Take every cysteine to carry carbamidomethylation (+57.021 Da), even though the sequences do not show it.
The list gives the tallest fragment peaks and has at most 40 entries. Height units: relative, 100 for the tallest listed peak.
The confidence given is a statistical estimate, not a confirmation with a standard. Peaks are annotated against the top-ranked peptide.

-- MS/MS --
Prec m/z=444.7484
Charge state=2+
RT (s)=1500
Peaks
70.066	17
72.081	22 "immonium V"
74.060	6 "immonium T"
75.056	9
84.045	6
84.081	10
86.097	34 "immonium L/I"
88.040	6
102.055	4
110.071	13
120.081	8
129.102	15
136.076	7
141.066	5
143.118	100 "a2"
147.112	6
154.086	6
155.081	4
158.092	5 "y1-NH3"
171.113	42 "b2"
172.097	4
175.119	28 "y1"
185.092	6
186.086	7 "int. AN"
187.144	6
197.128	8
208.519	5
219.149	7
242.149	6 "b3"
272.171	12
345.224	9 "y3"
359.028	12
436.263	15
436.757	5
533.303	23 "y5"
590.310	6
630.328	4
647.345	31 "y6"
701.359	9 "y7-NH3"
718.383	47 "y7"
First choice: GIANSTAVR
Confidence: confident, 99%
PTMs: none
Mass error: -0.3 ppm
Share of listed intensity explained: 64%
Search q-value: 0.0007
Measured neutral mass: 887.482 Da

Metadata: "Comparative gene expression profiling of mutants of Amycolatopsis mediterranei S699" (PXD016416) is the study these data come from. This sample is of Amycolatopsis mediterranei S699 origin. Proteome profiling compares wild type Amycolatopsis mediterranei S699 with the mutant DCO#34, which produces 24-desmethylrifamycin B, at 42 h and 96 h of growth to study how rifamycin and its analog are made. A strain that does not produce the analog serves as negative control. The proteins were cleaved with trypsin. MS instrument: Q Exactive.